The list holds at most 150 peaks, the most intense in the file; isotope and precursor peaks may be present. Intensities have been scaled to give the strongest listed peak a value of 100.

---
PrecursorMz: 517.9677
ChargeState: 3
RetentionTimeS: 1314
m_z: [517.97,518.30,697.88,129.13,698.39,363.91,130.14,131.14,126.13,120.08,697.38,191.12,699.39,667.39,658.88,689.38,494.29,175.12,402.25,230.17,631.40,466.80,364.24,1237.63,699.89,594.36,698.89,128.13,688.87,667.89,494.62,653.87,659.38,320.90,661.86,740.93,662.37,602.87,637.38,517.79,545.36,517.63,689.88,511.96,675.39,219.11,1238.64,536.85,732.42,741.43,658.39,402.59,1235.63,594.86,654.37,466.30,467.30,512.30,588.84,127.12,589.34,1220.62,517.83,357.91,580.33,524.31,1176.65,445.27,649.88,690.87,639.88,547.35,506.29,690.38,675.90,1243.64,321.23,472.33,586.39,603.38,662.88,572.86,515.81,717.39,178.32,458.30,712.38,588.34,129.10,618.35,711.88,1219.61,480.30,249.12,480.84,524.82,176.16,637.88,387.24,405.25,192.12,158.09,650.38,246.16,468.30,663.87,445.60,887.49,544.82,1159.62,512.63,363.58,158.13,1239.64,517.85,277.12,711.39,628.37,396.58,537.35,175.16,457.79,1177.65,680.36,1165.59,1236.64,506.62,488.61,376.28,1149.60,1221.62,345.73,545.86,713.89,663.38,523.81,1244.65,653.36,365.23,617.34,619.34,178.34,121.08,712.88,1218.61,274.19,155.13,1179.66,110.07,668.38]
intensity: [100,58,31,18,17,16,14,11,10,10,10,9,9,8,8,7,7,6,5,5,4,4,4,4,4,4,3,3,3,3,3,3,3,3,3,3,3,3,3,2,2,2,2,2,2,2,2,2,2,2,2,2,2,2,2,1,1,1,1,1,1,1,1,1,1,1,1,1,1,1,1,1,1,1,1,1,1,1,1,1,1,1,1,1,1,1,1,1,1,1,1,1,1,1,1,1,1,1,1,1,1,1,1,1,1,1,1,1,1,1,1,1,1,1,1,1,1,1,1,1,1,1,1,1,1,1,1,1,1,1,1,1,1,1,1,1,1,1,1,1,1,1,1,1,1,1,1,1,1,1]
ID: AFEDEK[+229.1629]K[+229.1629]AR
Reliability: 99%
Not ruled out: none in contention
PTMs: a TMT 6/10/11-plex tag on K6 and a TMT 6/10/11-plex tag on K7
Theoretical neutral mass: 1550.8822 Da
Error: -0.6 ppm
Intensity explained: 62%
Cleavages seen: 7 of 8
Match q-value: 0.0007
Protein match: Proliferation-associated protein 2G4 (PA2G4, Q9UQ80)
Labelled peaks:
ion	m/z
y1 +R	175.12
y2 +A	246.16
y4++ +K[+229.1629]K[+229.1629]	480.84
y5++ +E	545.36
y6++ +D	602.87
y6+++	402.25
y7++ +E	667.39
y7+++	445.27
y8++ +F	740.93
y8+++	494.29
b2 +AF	219.11
b7++	653.87
y1-NH3	158.09
y3-NH3	586.39
y4-NH3++	472.33
y5-NH3++	536.85
y6-NH3++	594.36
y7-H2O++	658.39
y7-NH3++	658.88
y8-NH3++	732.42
a2	191.12
precursor-H2O+++	511.96
precursor+++	517.97
immonium F	120.08
tag ion	230.17
reporter	126.13
reporter	127.12
reporter	128.13
reporter	129.13
reporter	130.14
reporter	131.14
immonium F 13C	121.08
a2 13C	192.12
y6+++ 13C	402.59
y7+++ 13C	445.60
y8+++ 13C	494.62
precursor-H2O+++ 13C	512.30
precursor-H2O+++ 13C2	512.63
precursor+++ 13C	518.30
y5-NH3++ 13C	537.35
y5++ 13C	545.86
y6-NH3++ 13C	594.86
y6++ 13C	603.38
b7++ 13C	654.37
y7-NH3++ 13C	659.38
y7++ 13C	667.89
y8++ 13C	741.43

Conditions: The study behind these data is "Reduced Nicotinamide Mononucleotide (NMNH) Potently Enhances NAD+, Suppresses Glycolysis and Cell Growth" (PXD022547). Sample source (organism): Homo sapiens. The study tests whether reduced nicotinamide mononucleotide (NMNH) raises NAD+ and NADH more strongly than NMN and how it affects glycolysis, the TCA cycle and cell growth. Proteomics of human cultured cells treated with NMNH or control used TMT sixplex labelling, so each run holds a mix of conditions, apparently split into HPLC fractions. Sample conditions: material: cultured cells. Proteins were cut into peptides with trypsin. Instrument and fragmentation method: Orbitrap Fusion Lumos, HCD.